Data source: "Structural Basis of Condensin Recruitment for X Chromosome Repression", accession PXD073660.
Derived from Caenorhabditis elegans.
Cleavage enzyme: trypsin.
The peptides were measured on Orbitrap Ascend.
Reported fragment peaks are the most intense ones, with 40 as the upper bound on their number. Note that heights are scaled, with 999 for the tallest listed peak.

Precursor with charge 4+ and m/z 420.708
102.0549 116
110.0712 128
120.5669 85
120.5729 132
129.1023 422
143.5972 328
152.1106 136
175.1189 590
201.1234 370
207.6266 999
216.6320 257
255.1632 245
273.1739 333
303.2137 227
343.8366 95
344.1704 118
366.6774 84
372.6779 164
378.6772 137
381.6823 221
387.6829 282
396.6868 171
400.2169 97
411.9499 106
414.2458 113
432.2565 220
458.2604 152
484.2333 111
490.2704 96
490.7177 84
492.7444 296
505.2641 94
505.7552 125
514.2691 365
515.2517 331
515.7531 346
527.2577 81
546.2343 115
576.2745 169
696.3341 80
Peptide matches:
1) KLSELEHM[Oxidation]C[Trioxidation]LEKR - 0.85
Modifications: oxidation on M8 and trioxidation on C9 | Molecular formula: C68H118N20O25S2 | Theoretical neutral mass: 1678.8018 Da | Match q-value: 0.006 | Protein's organism: Caenorhabditis elegans | Precursor neutral mass: 1678.803 Da | Order not fixed by the main ion series: K1-E4, L5-E6, H7-M8
Peak labels: imm(E) (102.0549) | imm(H) (110.0712) | y2-NH3++ (143.5972) | y2++ (152.1106) | y1+ (175.1189) | int(LS) (201.1234) | y3-H2O++ (207.6266) | y3++ (216.6320) | y4++ (273.1739) | y2+ (303.2137) | y3-H2O+ (414.2458) | y3+ (432.2565) | b4+ (458.2604) | b8-NH3++ (484.2333) | y7++ (490.7177) | b8++ (492.7444) | y8-H2O++ (546.2343) | y5+ (696.3341)